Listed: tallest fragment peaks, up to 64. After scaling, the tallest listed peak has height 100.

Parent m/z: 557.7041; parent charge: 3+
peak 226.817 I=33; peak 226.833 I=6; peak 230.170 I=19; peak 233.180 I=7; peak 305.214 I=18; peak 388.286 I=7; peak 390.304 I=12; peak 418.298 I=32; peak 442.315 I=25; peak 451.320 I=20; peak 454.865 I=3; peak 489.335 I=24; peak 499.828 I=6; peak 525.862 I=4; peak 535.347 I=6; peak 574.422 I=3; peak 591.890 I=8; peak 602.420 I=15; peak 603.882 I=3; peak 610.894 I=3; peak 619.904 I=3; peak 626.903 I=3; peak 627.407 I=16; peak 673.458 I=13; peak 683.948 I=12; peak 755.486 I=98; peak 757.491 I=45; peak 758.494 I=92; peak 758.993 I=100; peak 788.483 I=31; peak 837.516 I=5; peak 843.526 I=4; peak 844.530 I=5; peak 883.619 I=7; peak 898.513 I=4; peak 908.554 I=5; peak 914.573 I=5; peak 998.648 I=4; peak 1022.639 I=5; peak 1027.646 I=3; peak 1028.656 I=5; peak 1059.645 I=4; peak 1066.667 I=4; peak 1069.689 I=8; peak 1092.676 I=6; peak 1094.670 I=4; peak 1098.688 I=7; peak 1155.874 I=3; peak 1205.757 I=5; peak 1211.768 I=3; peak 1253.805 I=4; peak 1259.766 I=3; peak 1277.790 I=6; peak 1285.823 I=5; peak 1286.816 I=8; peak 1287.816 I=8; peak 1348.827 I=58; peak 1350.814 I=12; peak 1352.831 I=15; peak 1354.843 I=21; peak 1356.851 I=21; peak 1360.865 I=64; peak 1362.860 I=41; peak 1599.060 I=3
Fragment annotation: 305.214 intact tag | 390.304 a1 | 418.298 b1 | 442.315 y2^2 | 451.320 y1 | 489.335 b2 | 499.828 y3^2 | 535.347 y4^2 | 574.422 a3 | 591.890 y5^2 | 602.420 b3 | 610.894 b6^2 | 627.407 y6^2 | 673.458 b4 | 788.483 b5 | 883.619 y2 | 998.648 y3 | 1069.689 y4 | 1253.805 y6
Interpretation: [TMTpro]-LALADK[TMTpro]K[TMTpro] - confident, 99%
Modifications: a TMTpro tag on the N-terminus, a TMTpro tag on K6 and a TMTpro tag on K7
Precursor mass error: -0.5 ppm
Backbone bonds with an ion: 6 of 6
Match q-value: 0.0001
Protein match: oxoglutarate dehydrogenase (succinyl-transferring) (sucA, Q6MJP2)
Stretches of unproven order: none

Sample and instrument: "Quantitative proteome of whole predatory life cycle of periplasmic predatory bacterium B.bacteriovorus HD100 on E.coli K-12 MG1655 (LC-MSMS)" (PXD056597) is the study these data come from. Origin (species): Bdellovibrio bacteriovorus HD100. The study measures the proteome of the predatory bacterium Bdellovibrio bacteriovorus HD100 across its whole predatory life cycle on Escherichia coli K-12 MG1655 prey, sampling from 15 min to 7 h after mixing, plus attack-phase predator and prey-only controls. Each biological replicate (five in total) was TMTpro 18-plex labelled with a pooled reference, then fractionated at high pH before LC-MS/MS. Experimental condition: strain: HD100 and K-12 MG1655; material: cell pellet; genotype: wild type; medium: Ca/HEPES buffer. Digestion: trypsin. The experiment used Orbitrap Fusion Lumos as its mass spectrometer.